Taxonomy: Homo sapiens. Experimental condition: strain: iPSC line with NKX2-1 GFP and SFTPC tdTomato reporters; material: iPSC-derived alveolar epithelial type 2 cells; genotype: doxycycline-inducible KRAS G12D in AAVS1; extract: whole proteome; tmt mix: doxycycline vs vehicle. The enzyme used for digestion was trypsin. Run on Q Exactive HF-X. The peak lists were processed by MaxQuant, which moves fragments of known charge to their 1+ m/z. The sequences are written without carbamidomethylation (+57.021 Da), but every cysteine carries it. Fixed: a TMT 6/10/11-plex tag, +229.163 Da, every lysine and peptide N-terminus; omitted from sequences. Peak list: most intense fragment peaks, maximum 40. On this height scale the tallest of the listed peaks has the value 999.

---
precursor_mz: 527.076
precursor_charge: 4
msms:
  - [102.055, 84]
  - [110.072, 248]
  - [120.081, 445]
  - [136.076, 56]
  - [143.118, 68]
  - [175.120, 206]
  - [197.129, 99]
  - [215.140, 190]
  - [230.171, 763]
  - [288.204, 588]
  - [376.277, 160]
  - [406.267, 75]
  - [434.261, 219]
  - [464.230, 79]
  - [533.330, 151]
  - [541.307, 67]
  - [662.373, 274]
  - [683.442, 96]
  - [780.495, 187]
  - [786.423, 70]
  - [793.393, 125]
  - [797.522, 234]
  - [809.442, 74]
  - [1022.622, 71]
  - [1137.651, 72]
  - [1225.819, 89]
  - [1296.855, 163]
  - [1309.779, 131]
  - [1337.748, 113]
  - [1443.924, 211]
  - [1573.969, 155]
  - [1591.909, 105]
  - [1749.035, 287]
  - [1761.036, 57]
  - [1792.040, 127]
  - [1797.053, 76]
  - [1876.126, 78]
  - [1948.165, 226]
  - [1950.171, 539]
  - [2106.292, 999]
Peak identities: 376.28 (y1), 797.52 (y5), 1225.82 (y7), 1296.86 (y8), 1443.92 (y9), 434.26 (b2), 533.33 (b3), 662.37 (b4), 809.44 (b5), 683.44 (y4-NH3), 780.50 (y5-NH3), 406.27 (a2), 102.06 (immonium E), 120.08 (immonium F), 230.17 (tag ion)
Interpretation: GFVEFAAKPPARK (99%)
Mods: only the fixed ones; Chemical formula: C91[13C]12H164N21[15N]3O22; Calculated mass: 2104.2766 Da; Intensity explained: 40%; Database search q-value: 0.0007; Protein match: Paraspeckle component 1 (PSPC1, Q8WXF1); Residues: 199-211; Order taken from the database: G1-F2, A7-K8, P9-R12